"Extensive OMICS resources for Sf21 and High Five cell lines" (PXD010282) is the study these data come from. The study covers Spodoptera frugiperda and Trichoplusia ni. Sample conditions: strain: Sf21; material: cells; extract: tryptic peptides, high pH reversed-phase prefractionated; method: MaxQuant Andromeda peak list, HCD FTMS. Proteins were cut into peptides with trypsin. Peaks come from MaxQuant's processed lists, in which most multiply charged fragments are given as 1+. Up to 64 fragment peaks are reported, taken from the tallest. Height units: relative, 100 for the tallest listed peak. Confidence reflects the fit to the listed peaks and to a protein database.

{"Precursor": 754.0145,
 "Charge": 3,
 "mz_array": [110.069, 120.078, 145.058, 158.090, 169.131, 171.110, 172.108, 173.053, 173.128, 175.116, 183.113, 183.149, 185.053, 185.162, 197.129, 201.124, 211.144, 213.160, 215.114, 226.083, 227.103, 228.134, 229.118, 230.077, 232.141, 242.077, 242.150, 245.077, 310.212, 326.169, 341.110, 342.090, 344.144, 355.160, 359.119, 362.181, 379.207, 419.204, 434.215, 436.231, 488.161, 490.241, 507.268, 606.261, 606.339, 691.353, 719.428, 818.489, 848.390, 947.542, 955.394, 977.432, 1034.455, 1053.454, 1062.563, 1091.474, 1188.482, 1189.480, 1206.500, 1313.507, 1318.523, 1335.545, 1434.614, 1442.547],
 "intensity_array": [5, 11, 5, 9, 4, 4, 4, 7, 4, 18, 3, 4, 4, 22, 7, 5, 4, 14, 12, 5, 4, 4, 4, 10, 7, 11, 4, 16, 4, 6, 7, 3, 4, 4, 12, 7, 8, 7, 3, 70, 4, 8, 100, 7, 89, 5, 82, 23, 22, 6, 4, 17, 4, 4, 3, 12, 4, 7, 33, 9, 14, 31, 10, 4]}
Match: DGC(cam)LNH(ox)IEENDEVLVAGFGR
Reliability: 70%
Alternative assignments: something else 30%
Labelled peaks: imm. H at 110.069; imm. F at 120.078; a2 at 145.058; y1-NH3 at 158.090; b2 at 173.053; y1 at 175.116; int(EV-CO) at 201.124; int(VL) at 213.160; y2-NH3 at 215.114; int(LN) at 228.134; int(EV) at 229.118; int(ND) at 230.077; y2 at 232.141; int(DE) at 245.077; int(END-H2O) at 341.110; int(DEV) at 344.144; int(END) at 359.119; y3-NH3 at 362.181; y3 at 379.207; y4-NH3 at 419.204; y4 at 436.231; int(EEND) at 488.161; y5-NH3 at 490.241; y5 at 507.268; y6 at 606.339; y7 at 719.428; y8 at 818.489; y9 at 947.542; b8 at 955.394; b19-H2O^2 at 1034.455; y10 at 1062.563; b11 at 1313.507; b12 at 1442.547